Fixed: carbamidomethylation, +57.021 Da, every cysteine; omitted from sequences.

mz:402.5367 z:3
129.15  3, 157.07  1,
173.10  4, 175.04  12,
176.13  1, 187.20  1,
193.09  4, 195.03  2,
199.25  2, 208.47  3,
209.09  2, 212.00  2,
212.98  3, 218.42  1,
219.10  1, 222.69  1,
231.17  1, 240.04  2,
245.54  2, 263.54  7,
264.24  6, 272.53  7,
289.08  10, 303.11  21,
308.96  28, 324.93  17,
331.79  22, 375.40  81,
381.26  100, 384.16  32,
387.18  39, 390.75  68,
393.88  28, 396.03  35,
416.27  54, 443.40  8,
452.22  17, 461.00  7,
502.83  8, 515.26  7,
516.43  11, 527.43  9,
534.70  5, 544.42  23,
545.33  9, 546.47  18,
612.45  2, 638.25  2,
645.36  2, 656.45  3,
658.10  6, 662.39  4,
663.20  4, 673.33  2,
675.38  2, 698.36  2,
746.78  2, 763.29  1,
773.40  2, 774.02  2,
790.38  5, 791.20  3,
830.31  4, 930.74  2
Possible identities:
* M(+15.99)KQEEQLQR | 0.98
Intensity explained: 29% | Measured neutral mass: 1204.588 Da
Peak identities: 175.04 y1 | 303.11 y2 | 331.79 b5²⁺ | 396.03 b6²⁺ | 416.27 y3 | 452.22 b7²⁺ | 515.26 b4-H2O | 516.43 b8²⁺ | 544.42 y4 | 545.33 y4+i | 662.39 b5 | 673.33 y5 | 790.38 b6 | 791.20 b6+i

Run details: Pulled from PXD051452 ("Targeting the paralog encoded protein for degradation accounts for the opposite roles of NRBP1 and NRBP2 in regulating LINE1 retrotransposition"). Species sampled: Homo sapiens. Experimental condition: strain: MCF-7; material: cells; extract: immunoprecipitate, in-gel trypsin digest. The protease used was trypsin. Low-resolution MS/MS; allow 0.5 m/z on fragment masses.